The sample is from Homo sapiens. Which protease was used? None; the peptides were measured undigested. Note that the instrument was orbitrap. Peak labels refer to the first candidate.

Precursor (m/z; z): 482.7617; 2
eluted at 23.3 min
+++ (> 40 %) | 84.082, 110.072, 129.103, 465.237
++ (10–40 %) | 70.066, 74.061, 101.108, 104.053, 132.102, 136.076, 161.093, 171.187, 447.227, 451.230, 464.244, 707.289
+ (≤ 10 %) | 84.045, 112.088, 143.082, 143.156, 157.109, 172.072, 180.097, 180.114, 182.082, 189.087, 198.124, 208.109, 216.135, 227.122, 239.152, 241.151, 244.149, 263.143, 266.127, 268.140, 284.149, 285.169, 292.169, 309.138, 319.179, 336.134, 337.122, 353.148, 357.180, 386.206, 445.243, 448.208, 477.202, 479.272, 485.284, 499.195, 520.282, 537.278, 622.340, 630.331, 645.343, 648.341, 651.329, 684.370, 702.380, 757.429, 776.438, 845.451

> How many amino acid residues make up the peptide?
Peptide length = 8 residues.

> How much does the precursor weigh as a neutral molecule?
By the relation M = (m/z − 1.00728) × 2, M is 963.509 Da.

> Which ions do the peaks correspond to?
132.102,y1 +L
263.143,y2 +M
520.282,y4 +KE
648.341,y5 +Q
776.438,y6 +K
189.087,b2 +TS
445.243,b4 +KQ
702.380,b6 +KE
630.331,y5-H2O
845.451,y7-H2O
684.370,b6-H2O
74.061,a1
161.093,a2
84.045,imm E-H2O
84.082,imm K-NH3
101.108,imm K
104.053,imm M

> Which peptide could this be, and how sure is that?
TSKQKEML
How sure: 99%